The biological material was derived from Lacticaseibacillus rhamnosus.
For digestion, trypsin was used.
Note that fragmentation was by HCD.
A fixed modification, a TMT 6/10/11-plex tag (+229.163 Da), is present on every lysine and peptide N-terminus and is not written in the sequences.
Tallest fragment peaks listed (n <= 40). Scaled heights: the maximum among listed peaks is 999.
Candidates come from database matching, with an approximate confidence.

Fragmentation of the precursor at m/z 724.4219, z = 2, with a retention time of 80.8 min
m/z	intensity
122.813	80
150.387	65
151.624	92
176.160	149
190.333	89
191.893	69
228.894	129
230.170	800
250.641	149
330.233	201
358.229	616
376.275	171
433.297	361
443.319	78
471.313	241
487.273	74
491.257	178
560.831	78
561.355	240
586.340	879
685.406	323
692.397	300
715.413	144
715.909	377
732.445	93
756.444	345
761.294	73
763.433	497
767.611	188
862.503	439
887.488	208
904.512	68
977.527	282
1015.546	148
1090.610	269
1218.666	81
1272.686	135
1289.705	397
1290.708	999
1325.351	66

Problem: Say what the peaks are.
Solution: 230.170 (tag ion); 330.233 (a1); 358.229 (b1); 376.275 (y1); 433.297 (y2); 443.319 (a2); 471.313 (b2); 561.355 (y3); 586.340 (b3); 685.406 (b4); 692.397 (y4); 715.413 (prec-H2O^2+); 715.909 (prec-NH3^2+); 756.444 (b5); 763.433 (y5); 862.503 (y6); 887.488 (b6); 977.527 (y7); 1015.546 (b7); 1090.610 (y8)

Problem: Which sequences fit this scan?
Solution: QLDVAMQGK
Certainty: 99%